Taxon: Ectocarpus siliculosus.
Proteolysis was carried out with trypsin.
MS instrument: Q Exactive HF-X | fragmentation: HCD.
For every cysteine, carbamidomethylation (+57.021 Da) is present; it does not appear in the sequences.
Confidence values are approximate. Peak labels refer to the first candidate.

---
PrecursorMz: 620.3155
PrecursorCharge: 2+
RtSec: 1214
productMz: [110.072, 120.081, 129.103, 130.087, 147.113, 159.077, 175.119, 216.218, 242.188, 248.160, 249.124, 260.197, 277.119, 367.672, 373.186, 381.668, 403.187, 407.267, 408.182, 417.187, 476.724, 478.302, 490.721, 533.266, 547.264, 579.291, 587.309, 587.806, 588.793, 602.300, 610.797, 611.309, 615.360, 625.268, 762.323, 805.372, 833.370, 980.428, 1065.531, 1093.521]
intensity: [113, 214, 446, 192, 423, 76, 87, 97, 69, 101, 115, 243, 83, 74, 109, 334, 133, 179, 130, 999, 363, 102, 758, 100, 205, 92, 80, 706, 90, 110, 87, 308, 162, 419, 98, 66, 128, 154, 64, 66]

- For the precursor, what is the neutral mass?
  Using (m/z − 1.00728) × 2, the mass is 1238.616 Da.

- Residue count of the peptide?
  Length: 10 residues.

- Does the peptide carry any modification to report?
  Negative.

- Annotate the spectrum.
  {"b7^2": 417.19, "b8^2": 490.72, "y1-H2O": 129.10, "y1": 147.11, "b5": 625.27, "b6^2": 381.67, "precursor-H2O^2": 611.31, "y2": 260.20, "imm F": 120.08, "b9^2": 547.26, "y1-NH3": 130.09, "y3": 407.27, "y5": 615.36, "b8": 980.43, "b7-H2O^2": 408.18, "b7": 833.37, "imm H": 110.07, "b3": 373.19, "y4": 478.30, "b6": 762.32, "y2-H2O": 242.19, "a7": 805.37, "b9": 1093.52, "a9": 1065.53}

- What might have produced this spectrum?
  TRDHDHAFLK
Conf.: 0.99

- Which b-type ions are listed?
  b3, b5, b6, b7, b8 and b9.

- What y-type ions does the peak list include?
  y1, y2, y3, y4 and y5.

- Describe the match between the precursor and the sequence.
  The theoretical value, m/z 620.3151, yields a relative error of +0.7 ppm.